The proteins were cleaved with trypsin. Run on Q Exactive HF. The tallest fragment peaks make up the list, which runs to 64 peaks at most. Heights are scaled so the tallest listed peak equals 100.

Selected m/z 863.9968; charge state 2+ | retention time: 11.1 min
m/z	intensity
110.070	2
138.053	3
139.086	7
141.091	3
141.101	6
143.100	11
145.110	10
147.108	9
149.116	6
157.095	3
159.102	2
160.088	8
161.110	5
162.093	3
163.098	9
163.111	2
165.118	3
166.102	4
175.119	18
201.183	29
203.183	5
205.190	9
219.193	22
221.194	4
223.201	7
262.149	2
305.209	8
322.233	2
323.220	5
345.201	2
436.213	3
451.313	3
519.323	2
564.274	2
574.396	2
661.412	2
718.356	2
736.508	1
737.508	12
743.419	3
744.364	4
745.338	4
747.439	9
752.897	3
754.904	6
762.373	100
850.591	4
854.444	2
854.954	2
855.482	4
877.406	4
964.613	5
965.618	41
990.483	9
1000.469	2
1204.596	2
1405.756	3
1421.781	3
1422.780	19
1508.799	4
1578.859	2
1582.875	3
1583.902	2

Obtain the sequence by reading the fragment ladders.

The precursor, m/z 863.9968 with charge state 2+, has neutral mass 1725.979 Da.

For the y series, read from the C-terminus and start from water plus a proton (19.018):
y1 175.119: +156.101 = R
y2 262.149: +87.030 = S
y4 436.213: +174.064 = tentatively A + C, or S + S, order unknown
y5 564.274: +128.061 = Q
y7 762.373: +198.099 = tentatively P + T, order unknown
y8 877.406: +115.033 = D
y9 990.483: +113.077 = L/I
Gap from the last y ion to MH+: 736.50 = K(+304.21) with the terminal +304.21

b ladder from the N-terminus, baseline proton = 1.007:
b1 737.508: +736.501 = K(+304.21) with the terminal +304.21
b2 850.591: +113.083 = L/I
b3 965.618: +115.027 = D

That gives [+304.2054]-K[+304.2054]LD(198.099 Da)Q(174.064 Da)SR; these steps do not settle the rest. L = Leu or Ile.

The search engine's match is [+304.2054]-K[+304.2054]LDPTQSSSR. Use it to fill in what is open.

PT weighs 198.100, for the gap of 198.099.
SS weighs 174.064, for the gap of 174.064.
The whole peptide comes to 1725.983 Da, against 1725.979 measured.

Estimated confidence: confident, 99%
Fragment annotation:
* 175.119 = y1
* 262.149 = y2
* 305.209 = intact tag
* 436.213 = y4
* 564.274 = y5
* 737.508 = b1
* 744.364 = y7-H2O
* 745.338 = y7-NH3
* 762.373 = y7
* 850.591 = b2
* 855.482 = p-NH3(2+)
* 877.406 = y8
* 965.618 = b3
* 990.483 = y9